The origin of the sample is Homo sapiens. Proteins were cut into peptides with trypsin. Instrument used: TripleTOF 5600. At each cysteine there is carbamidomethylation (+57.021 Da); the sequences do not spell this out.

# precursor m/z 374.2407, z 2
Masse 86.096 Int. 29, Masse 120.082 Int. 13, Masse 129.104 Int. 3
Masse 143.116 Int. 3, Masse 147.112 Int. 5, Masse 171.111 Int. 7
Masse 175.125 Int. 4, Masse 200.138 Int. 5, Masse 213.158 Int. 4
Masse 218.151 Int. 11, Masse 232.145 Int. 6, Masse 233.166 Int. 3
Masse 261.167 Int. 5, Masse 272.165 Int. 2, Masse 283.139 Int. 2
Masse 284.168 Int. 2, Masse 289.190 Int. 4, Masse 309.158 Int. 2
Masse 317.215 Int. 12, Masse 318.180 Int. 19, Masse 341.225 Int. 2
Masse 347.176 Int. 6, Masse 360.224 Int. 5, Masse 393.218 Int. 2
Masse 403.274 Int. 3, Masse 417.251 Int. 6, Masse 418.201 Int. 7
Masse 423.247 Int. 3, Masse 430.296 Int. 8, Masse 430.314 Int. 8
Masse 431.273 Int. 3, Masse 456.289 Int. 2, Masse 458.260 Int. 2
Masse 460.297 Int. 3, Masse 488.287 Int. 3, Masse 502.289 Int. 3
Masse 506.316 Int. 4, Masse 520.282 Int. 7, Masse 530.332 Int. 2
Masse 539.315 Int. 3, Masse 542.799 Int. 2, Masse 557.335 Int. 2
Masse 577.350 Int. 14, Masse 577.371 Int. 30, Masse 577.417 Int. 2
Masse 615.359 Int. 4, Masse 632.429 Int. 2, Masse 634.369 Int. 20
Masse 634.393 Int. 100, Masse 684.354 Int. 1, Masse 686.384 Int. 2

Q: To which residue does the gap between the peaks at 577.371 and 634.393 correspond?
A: Taking the difference yields 57.022, in agreement with glycine (G), residue mass 57.021.

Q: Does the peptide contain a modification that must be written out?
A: The answer is no.

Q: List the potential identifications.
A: LGFLVAK (0.99)

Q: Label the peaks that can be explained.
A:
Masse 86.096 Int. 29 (imm L/I), Masse 120.082 Int. 13 (imm F), Masse 129.104 Int. 3 (unknown)
Masse 143.116 Int. 3 (a2), Masse 147.112 Int. 5 (y1), Masse 171.111 Int. 7 (b2)
Masse 175.125 Int. 4 (unknown), Masse 200.138 Int. 5 (y2-H2O), Masse 213.158 Int. 4 (internal-LV)
Masse 218.151 Int. 11 (y2), Masse 232.145 Int. 6 (unknown), Masse 233.166 Int. 3 (unknown)
Masse 261.167 Int. 5 (unknown), Masse 272.165 Int. 2 (unknown), Masse 283.139 Int. 2 (unknown)
Masse 284.168 Int. 2 (unknown), Masse 289.190 Int. 4 (y5^2), Masse 309.158 Int. 2 (unknown)
Masse 317.215 Int. 12 (y3), Masse 318.180 Int. 19 (b3), Masse 341.225 Int. 2 (unknown)
Masse 347.176 Int. 6 (unknown), Masse 360.224 Int. 5 (internal-FLV), Masse 393.218 Int. 2 (unknown)
Masse 403.274 Int. 3 (unknown), Masse 417.251 Int. 6 (internal-GFLV), Masse 418.201 Int. 7 (unknown)
Masse 423.247 Int. 3 (unknown), Masse 430.296 Int. 8 (y4), Masse 430.314 Int. 8 (unknown)
Masse 431.273 Int. 3 (b4), Masse 456.289 Int. 2 (unknown), Masse 458.260 Int. 2 (unknown)
Masse 460.297 Int. 3 (unknown), Masse 488.287 Int. 3 (unknown), Masse 502.289 Int. 3 (unknown)
Masse 506.316 Int. 4 (unknown), Masse 520.282 Int. 7 (unknown), Masse 530.332 Int. 2 (b5)
Masse 539.315 Int. 3 (unknown), Masse 542.799 Int. 2 (unknown), Masse 557.335 Int. 2 (unknown)
Masse 577.350 Int. 14 (unknown), Masse 577.371 Int. 30 (y5), Masse 577.417 Int. 2 (unknown)
Masse 615.359 Int. 4 (unknown), Masse 632.429 Int. 2 (unknown), Masse 634.369 Int. 20 (unknown)
Masse 634.393 Int. 100 (y6), Masse 684.354 Int. 1 (unknown), Masse 686.384 Int. 2 (unknown)